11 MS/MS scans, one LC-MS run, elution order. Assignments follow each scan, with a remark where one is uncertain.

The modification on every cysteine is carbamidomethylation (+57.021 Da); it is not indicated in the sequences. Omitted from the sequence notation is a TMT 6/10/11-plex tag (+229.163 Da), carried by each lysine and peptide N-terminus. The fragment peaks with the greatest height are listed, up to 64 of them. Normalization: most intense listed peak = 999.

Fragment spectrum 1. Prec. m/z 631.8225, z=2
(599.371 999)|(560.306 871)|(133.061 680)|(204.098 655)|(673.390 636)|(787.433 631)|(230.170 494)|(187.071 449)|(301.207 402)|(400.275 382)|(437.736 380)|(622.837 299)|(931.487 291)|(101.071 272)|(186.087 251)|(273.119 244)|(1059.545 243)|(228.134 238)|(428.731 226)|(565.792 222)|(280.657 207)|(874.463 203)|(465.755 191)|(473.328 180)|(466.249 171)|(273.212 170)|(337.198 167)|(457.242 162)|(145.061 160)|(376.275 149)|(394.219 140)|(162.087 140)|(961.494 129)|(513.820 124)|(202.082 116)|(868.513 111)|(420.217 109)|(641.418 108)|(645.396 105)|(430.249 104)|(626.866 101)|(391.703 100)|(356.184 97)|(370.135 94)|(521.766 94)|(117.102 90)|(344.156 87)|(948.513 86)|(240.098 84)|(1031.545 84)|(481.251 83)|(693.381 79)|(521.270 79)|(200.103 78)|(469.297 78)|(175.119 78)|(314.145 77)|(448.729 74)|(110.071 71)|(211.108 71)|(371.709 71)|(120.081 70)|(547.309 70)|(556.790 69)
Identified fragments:
560.306 b3
133.061 y1
204.098 y2
673.390 b4
787.433 b5
230.170 tag ion
187.071 y2-NH3
301.207 b1
400.275 b2
931.487 b7
101.071 imm Q
186.087 y2-H2O
273.119 int(SGQ)
1059.545 b8
228.134 int(IN)
874.463 b6
273.212 a1
145.061 int(SG)
202.082 int(NS)
645.396 a4
344.156 int(SGQA)
1031.545 a8
200.103 int(QA)
314.145 y3-H2O
Rank 1: AVCINSGQAN
Reliability: 0.99

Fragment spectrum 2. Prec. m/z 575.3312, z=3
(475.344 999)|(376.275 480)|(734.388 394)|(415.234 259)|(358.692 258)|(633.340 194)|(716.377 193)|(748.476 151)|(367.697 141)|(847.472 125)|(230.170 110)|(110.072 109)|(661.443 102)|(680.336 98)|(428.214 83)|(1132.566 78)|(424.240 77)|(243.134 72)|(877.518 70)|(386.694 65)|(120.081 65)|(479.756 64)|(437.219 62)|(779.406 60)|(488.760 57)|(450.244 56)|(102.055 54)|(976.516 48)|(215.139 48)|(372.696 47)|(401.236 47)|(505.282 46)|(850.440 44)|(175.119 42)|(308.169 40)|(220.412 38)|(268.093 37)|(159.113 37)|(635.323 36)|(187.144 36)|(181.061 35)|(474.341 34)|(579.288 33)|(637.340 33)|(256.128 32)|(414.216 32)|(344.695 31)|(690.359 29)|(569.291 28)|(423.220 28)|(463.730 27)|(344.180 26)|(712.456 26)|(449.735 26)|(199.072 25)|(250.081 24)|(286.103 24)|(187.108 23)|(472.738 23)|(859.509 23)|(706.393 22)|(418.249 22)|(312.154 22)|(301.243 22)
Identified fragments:
475.344 y2
376.275 y1
734.388 b5
633.340 b4
716.377 b5-H2O
748.476 y5
847.472 b6
230.170 tag ion
661.443 y4
1132.566 b9-H2O
243.134 int(LE)
877.518 y6
102.055 imm E
976.516 b7
215.139 int(TL)
505.282 b3
159.113 int(SV-CO)
187.144 int(TL-CO)
344.180 int(TLE)
187.108 int(SV)
859.509 y6-H2O
706.393 a5
418.249 b2
Rank 1: TSSQTLESSVVK
Reliability: 0.99

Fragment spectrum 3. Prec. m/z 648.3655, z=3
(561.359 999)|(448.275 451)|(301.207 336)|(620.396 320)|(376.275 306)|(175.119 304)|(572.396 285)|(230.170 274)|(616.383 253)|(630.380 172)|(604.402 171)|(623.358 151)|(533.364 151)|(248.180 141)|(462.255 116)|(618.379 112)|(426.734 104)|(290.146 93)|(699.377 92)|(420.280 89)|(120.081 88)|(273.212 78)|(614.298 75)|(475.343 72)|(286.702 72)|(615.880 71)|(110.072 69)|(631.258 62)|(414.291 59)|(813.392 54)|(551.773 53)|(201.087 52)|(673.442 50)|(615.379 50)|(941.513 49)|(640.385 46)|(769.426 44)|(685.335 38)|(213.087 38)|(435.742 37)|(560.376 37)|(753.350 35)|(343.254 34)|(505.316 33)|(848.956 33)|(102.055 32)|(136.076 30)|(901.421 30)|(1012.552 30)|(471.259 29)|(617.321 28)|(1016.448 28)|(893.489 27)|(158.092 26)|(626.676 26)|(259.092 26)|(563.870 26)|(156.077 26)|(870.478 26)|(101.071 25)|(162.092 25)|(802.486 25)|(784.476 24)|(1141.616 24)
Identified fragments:
376.275 y1
572.396 y3
230.170 tag ion
475.343 y2
286.702 y3++
414.291 b2
673.442 y4
941.513 b7
640.385 b4
769.426 b5
343.254 b1
102.055 imm E
1012.552 b8
870.478 b6
802.486 y5
784.476 y5-H2O
Rank 1: LAPEETAAEQ[+0.9840]TPVK
Reliability: 0.85
Could also be: none of these, probability 0.15

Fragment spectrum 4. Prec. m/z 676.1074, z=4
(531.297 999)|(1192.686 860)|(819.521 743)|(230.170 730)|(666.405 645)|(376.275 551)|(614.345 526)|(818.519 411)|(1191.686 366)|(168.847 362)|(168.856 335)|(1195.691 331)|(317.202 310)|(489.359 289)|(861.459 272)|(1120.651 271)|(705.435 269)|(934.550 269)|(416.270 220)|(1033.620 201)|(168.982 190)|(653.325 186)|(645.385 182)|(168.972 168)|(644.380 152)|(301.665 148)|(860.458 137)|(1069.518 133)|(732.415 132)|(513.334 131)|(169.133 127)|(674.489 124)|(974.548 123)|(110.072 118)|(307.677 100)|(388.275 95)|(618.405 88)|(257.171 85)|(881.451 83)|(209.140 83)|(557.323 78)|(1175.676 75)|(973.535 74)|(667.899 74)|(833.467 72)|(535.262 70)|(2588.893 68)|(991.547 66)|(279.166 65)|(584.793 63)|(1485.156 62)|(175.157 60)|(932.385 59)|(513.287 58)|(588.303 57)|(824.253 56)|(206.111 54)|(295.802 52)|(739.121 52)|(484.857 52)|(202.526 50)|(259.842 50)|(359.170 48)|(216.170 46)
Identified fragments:
230.170 tag ion
376.275 y1
614.345 b5
653.325 y8++
1069.518 y6
513.334 y2
110.072 imm H
257.171 y2++
881.451 y12++
557.323 b4
535.262 y6++
584.793 y7++
Rank 1: AAGQGPVETEIIHVYDYDHK as its M+1 isotope
Reliability: 0.90

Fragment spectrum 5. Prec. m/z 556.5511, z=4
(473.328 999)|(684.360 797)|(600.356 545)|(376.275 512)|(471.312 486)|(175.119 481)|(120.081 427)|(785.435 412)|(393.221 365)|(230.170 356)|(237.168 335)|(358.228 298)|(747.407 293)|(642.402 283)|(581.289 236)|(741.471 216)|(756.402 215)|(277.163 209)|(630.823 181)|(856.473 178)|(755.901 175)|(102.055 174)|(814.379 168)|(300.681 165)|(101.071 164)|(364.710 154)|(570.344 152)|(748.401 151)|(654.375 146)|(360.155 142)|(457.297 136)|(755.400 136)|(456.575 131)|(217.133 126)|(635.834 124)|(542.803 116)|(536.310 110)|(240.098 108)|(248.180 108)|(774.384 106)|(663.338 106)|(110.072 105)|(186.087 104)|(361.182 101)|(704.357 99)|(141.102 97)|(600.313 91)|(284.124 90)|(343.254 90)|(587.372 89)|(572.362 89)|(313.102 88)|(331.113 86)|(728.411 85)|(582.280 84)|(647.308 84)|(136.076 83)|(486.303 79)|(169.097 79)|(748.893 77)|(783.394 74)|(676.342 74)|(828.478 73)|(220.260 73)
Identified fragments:
473.328 y2
684.360 y11++
600.356 b3
376.275 y1
471.312 b2
120.081 imm F
785.435 b5
230.170 tag ion
237.168 y2++
358.228 b1
856.473 b6
102.055 imm E
101.071 imm Q
364.710 y5-NH3++
570.344 y3-NH3
635.834 y10++
186.087 int(QG)
141.102 int(AP-CO)
600.313 y9++
587.372 y3
572.362 a3
728.411 b4
169.097 int(AP)
828.478 a6
Rank 1: QIEQGAPADVFASANPK plus a sodium ion in place of a proton (+21.982 Da), site not determined
Reliability: 0.90

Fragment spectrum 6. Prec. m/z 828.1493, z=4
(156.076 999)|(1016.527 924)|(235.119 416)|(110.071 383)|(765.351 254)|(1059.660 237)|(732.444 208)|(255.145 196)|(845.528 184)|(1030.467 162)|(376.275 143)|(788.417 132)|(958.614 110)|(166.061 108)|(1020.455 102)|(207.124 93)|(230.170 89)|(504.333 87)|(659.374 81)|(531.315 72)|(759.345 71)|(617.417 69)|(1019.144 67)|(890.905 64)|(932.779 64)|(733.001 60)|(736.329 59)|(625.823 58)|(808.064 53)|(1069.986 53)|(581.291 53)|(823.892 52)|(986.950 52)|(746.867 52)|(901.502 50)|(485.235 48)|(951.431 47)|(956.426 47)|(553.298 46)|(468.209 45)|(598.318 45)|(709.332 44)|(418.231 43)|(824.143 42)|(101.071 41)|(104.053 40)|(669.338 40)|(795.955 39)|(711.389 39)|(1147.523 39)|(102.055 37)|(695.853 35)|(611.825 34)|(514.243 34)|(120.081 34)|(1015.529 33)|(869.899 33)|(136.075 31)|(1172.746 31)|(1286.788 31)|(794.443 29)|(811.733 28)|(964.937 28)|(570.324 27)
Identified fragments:
156.076 y1
1016.527 b7
235.119 int(PH)
110.071 imm H
765.351 y17+++
255.145 y2
1030.467 y15++
788.417 b5
207.124 int(PH-CO)
230.170 tag ion
659.374 b4
531.315 b3
1019.144 b22+++
932.779 b20+++
733.001 y16+++
625.823 b9++
823.892 parent-NH3++++
986.950 y14++
746.867 y10++
901.502 b6
951.431 y13++
418.231 b2
824.143 parent-NH3++++ isotope
101.071 imm Q
104.053 imm M
669.338 b10++
1147.523 y17++
102.055 imm E
695.853 b11-H2O++
514.243 y4
120.081 imm F
869.899 y12++
136.075 imm Y
811.733 b17+++
Rank 1: GMLQELDPHSAYMDKEEFSEMQVH
Reliability: 0.99

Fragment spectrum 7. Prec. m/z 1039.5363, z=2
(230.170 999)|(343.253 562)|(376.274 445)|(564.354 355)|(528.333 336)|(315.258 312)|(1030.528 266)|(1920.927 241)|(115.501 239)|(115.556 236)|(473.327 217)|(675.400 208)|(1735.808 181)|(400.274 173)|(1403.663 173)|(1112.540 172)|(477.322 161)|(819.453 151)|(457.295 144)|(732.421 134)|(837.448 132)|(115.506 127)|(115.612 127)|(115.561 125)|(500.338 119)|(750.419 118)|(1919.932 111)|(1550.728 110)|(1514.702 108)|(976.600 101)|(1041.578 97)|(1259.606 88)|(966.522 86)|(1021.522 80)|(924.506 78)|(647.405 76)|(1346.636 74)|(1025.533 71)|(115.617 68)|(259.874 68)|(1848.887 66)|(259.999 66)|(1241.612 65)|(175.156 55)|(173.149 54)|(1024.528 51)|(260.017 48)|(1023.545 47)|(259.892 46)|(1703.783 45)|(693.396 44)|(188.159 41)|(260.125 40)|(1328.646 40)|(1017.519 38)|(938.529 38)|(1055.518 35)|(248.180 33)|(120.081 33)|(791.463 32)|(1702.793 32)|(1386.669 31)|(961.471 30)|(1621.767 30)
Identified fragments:
230.170 tag ion
343.253 b1
376.274 y1
564.354 y3
528.333 b4
315.258 a1
1030.528 parent-H2O++
675.400 b5
1735.808 y15
400.274 b2
1403.663 y11
1112.540 y8
477.322 y2
819.453 b7
457.295 b3
732.421 b6
837.448 y6
500.338 a4
750.419 y5
1550.728 y12
1514.702 b13
1259.606 y9
966.522 b8
647.405 a5
1346.636 y10
1241.612 b10
1023.545 b9
1703.783 b15 isotope
693.396 y4
1328.646 b11
938.529 a8
1055.518 y7
120.081 imm F
791.463 a7
1702.793 b15
1621.767 y13
Rank 1: IGGAFGSFGW[+31.9898]SGESTK
Reliability: 0.90

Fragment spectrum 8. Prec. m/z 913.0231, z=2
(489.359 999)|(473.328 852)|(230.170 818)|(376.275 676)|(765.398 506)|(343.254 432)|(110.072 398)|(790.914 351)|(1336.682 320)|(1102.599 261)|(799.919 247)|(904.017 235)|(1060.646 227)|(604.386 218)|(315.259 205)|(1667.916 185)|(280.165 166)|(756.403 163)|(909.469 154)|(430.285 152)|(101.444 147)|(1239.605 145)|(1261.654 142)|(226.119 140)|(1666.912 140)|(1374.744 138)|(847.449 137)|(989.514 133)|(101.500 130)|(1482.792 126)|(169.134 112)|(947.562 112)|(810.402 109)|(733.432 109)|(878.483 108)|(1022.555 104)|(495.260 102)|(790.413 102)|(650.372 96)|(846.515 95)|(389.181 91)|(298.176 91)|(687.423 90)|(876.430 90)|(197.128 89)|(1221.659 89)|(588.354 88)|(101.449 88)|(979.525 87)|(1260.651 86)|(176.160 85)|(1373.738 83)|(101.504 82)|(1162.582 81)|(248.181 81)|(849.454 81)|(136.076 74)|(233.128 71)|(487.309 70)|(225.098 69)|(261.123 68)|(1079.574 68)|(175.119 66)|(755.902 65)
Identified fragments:
489.359 y2
230.170 tag ion
376.275 y1
765.398 b5
343.254 b1
1336.682 b10
904.017 parent-H2O++
1060.646 y7
604.386 y3
315.259 a1
430.285 b2
1482.792 y11
947.562 y6
733.432 y4
878.483 b6
650.372 b4
846.515 y5
1221.659 b9
979.525 b7
136.076 imm Y
487.309 b3
Rank 1: LSGYDLTLEDIK
Reliability: 0.99

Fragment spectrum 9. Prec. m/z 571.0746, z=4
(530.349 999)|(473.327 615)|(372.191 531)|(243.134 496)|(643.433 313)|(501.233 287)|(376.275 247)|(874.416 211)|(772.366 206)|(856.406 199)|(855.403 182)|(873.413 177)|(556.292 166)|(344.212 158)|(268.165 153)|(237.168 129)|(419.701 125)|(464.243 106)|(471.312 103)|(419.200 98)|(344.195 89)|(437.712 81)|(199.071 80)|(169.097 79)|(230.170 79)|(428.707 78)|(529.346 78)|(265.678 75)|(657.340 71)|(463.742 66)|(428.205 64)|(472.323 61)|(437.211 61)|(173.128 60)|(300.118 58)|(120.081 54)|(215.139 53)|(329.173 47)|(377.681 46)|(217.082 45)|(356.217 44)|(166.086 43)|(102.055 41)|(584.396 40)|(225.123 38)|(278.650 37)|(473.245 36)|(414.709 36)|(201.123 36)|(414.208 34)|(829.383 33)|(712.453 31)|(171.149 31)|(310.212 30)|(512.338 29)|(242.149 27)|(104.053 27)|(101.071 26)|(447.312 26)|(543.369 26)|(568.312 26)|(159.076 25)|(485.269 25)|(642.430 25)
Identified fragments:
376.275 y1
471.312 b3
230.170 tag ion
584.396 b4
712.453 b5
104.053 imm M
101.071 imm Q
485.269 y6++
Rank 1: AAVIQMLQDIHDNNIK
Reliability: 0.45
Could also be: none of these, probability 0.55

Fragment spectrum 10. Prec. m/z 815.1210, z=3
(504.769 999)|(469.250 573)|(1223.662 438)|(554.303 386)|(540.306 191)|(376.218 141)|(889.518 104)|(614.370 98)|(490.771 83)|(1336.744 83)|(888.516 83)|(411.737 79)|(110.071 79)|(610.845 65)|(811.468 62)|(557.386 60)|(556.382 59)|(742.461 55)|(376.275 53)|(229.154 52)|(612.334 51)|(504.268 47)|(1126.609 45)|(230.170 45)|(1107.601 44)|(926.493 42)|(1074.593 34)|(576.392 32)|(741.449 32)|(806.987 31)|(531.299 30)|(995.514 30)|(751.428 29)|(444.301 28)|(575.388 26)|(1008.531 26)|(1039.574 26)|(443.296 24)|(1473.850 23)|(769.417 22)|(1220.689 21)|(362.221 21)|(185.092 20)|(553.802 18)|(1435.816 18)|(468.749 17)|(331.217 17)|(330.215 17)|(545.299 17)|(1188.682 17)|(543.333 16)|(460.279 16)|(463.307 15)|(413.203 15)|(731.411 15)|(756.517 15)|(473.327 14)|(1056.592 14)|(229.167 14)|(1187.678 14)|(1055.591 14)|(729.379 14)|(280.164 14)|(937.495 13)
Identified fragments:
504.769 b8++
469.250 b7++
1223.662 y11
554.303 b9++
376.218 b5++
614.370 b4
1336.744 y12
411.737 b6++
110.071 imm H
610.845 b10++
811.468 y7
229.154 y2
612.334 y11++
1126.609 y10
230.170 tag ion
1107.601 b9
926.493 y8
751.428 b5
1008.531 b8
1039.574 y9
1220.689 b10
185.092 int(PS)
1435.816 y13
545.299 b9-H2O++
543.333 b3
413.203 int(PSLD)
937.495 b7
Rank 1: AELAHADAVLPSLDSLRPEPL
Reliability: 0.99

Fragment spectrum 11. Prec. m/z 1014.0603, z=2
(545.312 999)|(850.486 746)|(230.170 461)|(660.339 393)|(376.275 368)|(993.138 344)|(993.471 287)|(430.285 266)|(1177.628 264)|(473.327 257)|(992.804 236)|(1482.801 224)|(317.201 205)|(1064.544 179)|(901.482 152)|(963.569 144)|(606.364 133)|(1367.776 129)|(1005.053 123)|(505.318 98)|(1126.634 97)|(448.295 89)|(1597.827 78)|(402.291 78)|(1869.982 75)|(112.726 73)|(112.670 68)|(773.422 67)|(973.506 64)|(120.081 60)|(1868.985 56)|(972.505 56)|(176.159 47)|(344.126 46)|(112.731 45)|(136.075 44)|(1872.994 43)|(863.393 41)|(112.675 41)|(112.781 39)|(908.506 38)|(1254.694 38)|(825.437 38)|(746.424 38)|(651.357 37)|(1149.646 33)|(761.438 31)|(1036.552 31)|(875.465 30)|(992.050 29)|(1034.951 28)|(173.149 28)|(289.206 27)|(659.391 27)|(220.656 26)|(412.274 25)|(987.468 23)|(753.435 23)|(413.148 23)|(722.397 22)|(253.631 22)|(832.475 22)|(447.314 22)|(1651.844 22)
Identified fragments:
545.312 b3
850.486 y5
230.170 tag ion
660.339 b4
376.275 y1
430.285 b2
1177.628 b8
1482.801 y10
317.201 b1
1064.544 b7
901.482 b6
963.569 y6
606.364 y3
1367.776 y9
1005.053 parent-H2O++
505.318 y2
1126.634 y7
1597.827 y11
402.291 a2
773.422 b5
120.081 imm F
136.075 imm Y
1254.694 y8
1036.552 a7
289.206 a1
412.274 b2-H2O
753.435 y4
832.475 y5-H2O
1651.844 b12
Rank 1: SLN[+0.9840]DLQYLPFTEK
Reliability: 0.99

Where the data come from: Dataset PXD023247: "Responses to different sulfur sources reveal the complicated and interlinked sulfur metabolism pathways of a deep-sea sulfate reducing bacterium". Species of origin: Oceanidesulfovibrio marinus. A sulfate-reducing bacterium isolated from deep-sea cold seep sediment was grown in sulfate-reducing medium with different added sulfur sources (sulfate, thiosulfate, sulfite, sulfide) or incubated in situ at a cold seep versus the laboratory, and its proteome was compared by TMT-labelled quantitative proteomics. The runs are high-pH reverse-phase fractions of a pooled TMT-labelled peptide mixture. The sample: run type: fraction series; strain: CS1; material: cells. The peptides come from proteins digested with trypsin. MS/MS on Q Exactive Plus, fragmentation by HCD.